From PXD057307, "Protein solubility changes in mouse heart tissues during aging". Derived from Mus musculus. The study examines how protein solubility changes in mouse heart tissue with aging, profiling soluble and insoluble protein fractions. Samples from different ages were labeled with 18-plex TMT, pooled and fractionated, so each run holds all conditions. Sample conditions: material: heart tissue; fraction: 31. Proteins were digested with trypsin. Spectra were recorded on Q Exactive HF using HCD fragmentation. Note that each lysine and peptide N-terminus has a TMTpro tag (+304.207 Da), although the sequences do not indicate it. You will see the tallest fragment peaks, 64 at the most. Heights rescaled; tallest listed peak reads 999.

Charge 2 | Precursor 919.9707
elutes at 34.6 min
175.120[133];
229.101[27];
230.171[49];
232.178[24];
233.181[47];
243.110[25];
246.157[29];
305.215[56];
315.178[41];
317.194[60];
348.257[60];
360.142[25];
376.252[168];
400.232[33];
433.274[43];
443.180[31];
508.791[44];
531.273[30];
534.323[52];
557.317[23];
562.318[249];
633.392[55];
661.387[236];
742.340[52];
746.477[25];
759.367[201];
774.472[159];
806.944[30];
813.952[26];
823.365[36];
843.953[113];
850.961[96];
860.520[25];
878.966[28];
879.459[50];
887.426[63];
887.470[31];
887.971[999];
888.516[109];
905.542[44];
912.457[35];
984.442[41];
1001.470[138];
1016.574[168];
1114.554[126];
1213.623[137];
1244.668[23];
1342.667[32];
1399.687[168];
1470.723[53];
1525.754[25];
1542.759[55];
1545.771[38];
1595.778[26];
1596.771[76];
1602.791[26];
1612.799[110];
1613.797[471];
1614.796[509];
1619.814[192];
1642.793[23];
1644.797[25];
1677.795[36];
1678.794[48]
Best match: AGEVINQPMMM[Oxidation]AAR
Probability correct: 0.50
Close rivals: AGEVINQPMM[Oxidation]MAAR 0.40; AGEVINQPM[Oxidation]MMAAR 0.05
From protein: Vinculin (Vcl, Q64727) | Location: 890-903 | Protein's organism: Mus musculus | Measured neutral mass: 1837.927 Da
Annotation for the first candidate: 175.120 -> y1 +R, 246.157 -> y2 +A, 317.194 -> y3 +A, 823.365 -> y7, 376.252 -> b1 +A, 433.274 -> b2 +G, 562.318 -> b3 +E, 661.387 -> b4 +V, 774.472 -> b5 +I, 888.516 -> b6 +N, 1016.574 -> b7 +Q, 1244.668 -> b9 +PM, 400.232 -> y4-CH4SO, 531.273 -> y5-CH4SO, 759.367 -> y7-CH4SO, 887.426 -> y8-CH4SO, 1001.470 -> y9-CH4SO, 1114.554 -> y10-CH4SO, 1213.623 -> y11-CH4SO, 1342.667 -> y12-CH4SO, 1399.687 -> y13-CH4SO, 348.257 -> a1, 534.323 -> a3, 633.392 -> a4, 746.477 -> a5, 860.520 -> a6, 887.971 -> parent-CH4SO²⁺, 360.142 -> int. PMM, 305.215 -> intact tag